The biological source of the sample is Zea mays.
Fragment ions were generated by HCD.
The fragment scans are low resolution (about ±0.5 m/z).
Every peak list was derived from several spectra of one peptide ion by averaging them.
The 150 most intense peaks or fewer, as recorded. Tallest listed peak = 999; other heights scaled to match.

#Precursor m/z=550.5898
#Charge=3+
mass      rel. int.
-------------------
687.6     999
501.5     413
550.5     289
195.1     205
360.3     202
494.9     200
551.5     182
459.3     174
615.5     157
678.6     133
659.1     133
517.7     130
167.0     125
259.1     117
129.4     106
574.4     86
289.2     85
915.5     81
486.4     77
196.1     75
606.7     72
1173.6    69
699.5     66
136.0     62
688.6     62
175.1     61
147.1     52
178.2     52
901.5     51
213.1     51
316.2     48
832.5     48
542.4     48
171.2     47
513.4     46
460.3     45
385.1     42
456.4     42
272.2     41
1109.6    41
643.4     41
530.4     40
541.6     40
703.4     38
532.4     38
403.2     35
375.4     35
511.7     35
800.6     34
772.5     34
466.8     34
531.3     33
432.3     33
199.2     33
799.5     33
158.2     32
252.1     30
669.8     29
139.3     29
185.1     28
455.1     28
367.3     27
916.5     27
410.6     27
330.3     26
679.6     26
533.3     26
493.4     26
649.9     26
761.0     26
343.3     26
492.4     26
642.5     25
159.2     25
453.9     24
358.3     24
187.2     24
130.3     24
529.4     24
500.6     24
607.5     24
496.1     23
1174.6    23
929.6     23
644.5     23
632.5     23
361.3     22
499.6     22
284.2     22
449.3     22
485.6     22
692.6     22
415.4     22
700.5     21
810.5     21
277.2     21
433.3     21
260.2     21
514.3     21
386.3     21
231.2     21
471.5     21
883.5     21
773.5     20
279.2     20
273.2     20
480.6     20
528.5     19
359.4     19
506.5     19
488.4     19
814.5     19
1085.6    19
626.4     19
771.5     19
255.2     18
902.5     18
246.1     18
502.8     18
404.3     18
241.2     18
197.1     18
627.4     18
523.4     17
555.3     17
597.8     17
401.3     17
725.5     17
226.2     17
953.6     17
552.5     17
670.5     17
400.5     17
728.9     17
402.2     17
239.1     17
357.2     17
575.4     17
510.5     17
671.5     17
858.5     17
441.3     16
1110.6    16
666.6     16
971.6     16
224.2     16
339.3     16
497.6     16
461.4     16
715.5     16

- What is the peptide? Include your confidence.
  EM(ox)GSQIREEDVAGGR
Assignment confidence: secure

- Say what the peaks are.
  175.1 -> y1, 289.2 -> y3, 360.3 -> y4, 459.3 -> y5, 574.4 -> y6, 703.4 -> y7, 832.5 -> y8, 494.9 -> y9^2+, 615.5 -> y11^2+, 659.1 -> y12^2+, 687.6 -> y13^2+, 277.2 -> b2, 678.6 -> y13-H2O^2+, 259.1 -> b2-H2O, 361.3 -> y4 iso1, 460.3 -> y5 iso1, 575.4 -> y6 iso1

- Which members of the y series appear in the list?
  y1, y3, y4, y5, y6, y7, y8, y9, y11, y12 and y13.

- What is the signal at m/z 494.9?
  m/z 494.9 is y9^2+: the last 9 residues (REEDVAGGR), charge 2+.